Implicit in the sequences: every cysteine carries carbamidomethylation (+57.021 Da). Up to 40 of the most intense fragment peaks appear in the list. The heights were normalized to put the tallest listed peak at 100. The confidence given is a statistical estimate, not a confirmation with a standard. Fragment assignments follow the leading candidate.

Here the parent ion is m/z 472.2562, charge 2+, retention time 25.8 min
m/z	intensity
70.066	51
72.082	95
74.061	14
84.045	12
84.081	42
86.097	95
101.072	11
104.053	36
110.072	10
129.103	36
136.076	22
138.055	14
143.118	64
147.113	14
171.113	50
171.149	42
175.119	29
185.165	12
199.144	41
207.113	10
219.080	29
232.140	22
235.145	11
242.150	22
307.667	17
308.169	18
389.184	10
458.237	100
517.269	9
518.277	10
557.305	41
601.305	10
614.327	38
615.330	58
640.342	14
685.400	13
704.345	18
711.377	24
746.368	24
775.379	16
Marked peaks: 175.119 -> y(1); 517.269 -> y(5); 614.327 -> y(6); 307.667 -> y(6)(2+); 199.144 -> b(2); 601.305 -> b(6); 207.113 -> y(4)-17(2+); 171.149 -> a(2); 70.066 -> imm. P; 72.082 -> imm. V; 104.053 -> imm. M
Top candidate: VVMPSSPAR
ID confidence: high, 98%
Elemental formula: C40H70N12O12S
Mass error: +2.3 ppm
Share of listed intensity explained: 32%
Cleavages seen: 5 of 8
Neutral mass: 942.498 Da
Stretches of unproven order: P7-A8

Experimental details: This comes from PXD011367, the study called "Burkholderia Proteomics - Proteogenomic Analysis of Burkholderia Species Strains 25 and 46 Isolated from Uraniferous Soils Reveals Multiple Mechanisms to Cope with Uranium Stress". The material is from Burkholderia sp. H5.7(2011). Peptides were generated by digestion with trypsin. Analysis was carried out on Q Exactive.